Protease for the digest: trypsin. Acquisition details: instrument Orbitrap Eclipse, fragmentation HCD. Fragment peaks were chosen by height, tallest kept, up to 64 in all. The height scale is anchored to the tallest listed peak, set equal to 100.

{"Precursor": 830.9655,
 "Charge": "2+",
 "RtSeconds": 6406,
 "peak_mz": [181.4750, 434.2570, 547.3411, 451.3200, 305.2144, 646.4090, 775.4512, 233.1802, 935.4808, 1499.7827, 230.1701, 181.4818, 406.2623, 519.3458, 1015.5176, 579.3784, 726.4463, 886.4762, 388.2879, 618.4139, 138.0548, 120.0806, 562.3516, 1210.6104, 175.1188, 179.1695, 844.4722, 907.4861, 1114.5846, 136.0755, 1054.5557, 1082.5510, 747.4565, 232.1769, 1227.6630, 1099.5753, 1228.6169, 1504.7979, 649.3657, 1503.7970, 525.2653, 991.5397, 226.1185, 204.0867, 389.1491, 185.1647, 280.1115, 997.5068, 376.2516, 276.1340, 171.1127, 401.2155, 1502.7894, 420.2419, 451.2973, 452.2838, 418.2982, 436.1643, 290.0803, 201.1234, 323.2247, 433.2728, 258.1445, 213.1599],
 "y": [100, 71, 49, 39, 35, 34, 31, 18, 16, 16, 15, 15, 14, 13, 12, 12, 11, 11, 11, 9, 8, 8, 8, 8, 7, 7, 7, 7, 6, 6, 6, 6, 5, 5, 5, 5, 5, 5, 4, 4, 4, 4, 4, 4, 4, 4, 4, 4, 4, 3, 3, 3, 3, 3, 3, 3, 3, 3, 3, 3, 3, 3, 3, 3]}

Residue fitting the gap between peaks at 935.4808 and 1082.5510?
The gap equals 147.0702 and corresponds to phenylalanine (F), which has a residue mass of 147.0684.

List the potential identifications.
- [+304.2071]-ELVEC[+57.0215]FQK[+304.2071] (almost certain)

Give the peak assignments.
120.0806 -> imm(F), 185.1647 -> int LV-28, 213.1599 -> int LV, 276.1340 -> int FQ, 290.0803 -> int EC[+57.0215], 305.2144 -> cleaved tag, 389.1491 -> int VEC[+57.0215], 406.2623 -> a1, 434.2570 -> b1, 436.1643 -> int C[+57.0215]FQ, 451.3200 -> y1, 519.3458 -> a2, 547.3411 -> b2, 562.3516 -> y2-17, 579.3784 -> y2, 618.4139 -> a3, 646.4090 -> b3, 726.4463 -> y3, 747.4565 -> a4, 775.4512 -> b4, 886.4762 -> y4, 907.4861 -> a5, 935.4808 -> b5, 997.5068 -> y5-18, 1015.5176 -> y5, 1054.5557 -> a6, 1082.5510 -> b6, 1114.5846 -> y6, 1210.6104 -> b7, 1227.6630 -> y7

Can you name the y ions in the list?
y1, y2, y3, y4, y5, y6 and y7.

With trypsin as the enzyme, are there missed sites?
No missed cleavages.

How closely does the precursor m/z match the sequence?
The theoretical value, m/z 830.9648, yields a relative error of +0.8 ppm.